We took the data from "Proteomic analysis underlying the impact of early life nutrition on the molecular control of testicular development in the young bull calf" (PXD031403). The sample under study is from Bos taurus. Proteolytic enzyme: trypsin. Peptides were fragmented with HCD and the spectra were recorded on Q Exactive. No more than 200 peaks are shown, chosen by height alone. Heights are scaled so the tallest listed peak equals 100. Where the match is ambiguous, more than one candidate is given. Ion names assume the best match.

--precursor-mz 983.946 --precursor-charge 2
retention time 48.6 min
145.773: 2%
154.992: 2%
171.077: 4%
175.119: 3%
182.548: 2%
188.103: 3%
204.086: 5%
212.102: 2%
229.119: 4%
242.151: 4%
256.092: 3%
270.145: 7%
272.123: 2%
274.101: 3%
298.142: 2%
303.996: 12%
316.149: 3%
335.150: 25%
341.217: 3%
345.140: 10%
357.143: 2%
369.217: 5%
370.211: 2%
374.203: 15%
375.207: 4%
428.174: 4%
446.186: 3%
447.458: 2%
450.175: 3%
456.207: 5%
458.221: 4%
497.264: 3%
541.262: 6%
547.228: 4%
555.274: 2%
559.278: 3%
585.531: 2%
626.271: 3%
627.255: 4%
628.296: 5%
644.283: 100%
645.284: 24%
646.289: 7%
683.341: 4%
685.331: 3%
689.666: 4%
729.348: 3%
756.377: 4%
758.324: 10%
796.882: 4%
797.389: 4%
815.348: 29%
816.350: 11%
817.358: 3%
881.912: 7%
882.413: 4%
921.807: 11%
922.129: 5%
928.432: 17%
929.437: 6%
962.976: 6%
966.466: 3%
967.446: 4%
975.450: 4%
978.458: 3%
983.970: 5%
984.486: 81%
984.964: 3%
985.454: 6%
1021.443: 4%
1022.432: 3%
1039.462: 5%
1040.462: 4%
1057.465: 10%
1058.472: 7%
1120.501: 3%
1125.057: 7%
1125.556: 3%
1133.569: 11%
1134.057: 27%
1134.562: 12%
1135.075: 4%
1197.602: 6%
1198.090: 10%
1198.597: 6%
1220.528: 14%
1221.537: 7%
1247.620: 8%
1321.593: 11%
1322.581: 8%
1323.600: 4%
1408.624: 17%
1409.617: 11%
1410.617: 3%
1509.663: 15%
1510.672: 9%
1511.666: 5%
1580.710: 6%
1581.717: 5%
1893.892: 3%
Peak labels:
m/z 175.119: y1
m/z 335.150: y2
m/z 450.175: y3
m/z 547.228: y4
m/z 644.283: y5
m/z 758.324: y6
m/z 815.348: y7
m/z 928.432: y8
m/z 1057.465: y9
m/z 1220.528: y10
m/z 1321.593: y11
m/z 1408.624: y12
m/z 1509.663: y13
m/z 1580.710: y14
m/z 229.119: b2
m/z 316.149: b3
m/z 458.221: b5
m/z 559.278: b6
m/z 1039.462: b10
m/z 626.271: y5-H2O
m/z 627.255: y5-NH3
m/z 298.142: b3-H2O
m/z 541.262: b6-H2O
m/z 628.296: b7-H2O
m/z 729.348: b8-H2O
m/z 1021.443: b10-H2O
m/z 975.450: prec-NH3²⁺
m/z 212.102: int. NP
m/z 345.140: int. DSAA
m/z 645.284: y5 iso1
m/z 646.289: y5 iso2
m/z 816.350: y7 iso1
m/z 817.358: y7 iso2
m/z 929.437: y8 iso1
m/z 1040.462: b10 iso1
m/z 1058.472: y9 iso1
m/z 1221.537: y10 iso1
m/z 1409.617: y12 iso1
m/z 1410.617: y12 iso2
m/z 1510.672: y13 iso1
m/z 1511.666: y13 iso2
m/z 1581.717: y14 iso1
Top hit: IDSAATSTYELGNPPDC[Carbamidomethyl]R
How sure: high
Molecular formula: C81H127N23O32S
Theoretical neutral mass: 1965.8738 Da
Matched intensity: 53%
Cleavages seen: 16 of 17
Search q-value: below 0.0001
Protein: Low molecular weight phosphotyrosine protein phosphatase (ACP1, Q3SZ94)
Location: 42-59
Taxon: Bos taurus
Precursor neutral mass: 1965.877 Da
Order not shown by the fragments: I1-D2